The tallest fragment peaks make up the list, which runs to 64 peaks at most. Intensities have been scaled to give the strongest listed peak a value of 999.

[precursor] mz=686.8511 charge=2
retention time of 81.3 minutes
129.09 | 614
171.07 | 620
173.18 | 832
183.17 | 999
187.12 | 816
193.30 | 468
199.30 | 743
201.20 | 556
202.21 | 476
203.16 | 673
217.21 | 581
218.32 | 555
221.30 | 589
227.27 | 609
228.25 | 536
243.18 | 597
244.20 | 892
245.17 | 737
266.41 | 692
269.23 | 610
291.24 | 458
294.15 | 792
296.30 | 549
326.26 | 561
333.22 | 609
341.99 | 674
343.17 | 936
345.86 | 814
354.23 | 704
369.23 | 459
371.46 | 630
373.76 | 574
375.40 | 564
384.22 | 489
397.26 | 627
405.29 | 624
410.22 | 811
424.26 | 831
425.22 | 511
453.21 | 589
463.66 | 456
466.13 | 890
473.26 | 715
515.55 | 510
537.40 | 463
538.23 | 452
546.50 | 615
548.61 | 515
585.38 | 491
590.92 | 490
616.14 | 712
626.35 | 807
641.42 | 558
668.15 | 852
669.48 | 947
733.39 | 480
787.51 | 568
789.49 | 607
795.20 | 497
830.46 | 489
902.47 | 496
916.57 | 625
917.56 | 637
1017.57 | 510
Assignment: ENLNLIDEVEGK 0.90
Modified residues: none
Formula: C58H97N15O23
Precursor mass error: -0.4 ppm
Intensity explained: 9%
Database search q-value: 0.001
Protein match: Probable plasmid-partitioning protein ParB (DR_B0002, Q9RZV8)
Residues: 119-130
Organism: Deinococcus radiodurans
Observed mass: 1371.688 Da
Assigned peaks: 244.20 b2, 129.09 y1-H2O, 333.22 y3, 789.49 y7, 453.21 b4-H2O, 902.47 y8

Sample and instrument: Proteins were proteolysed with trypsin. Precursor fragmentation: HCD. The fragment scans are low resolution (about ±0.5 m/z).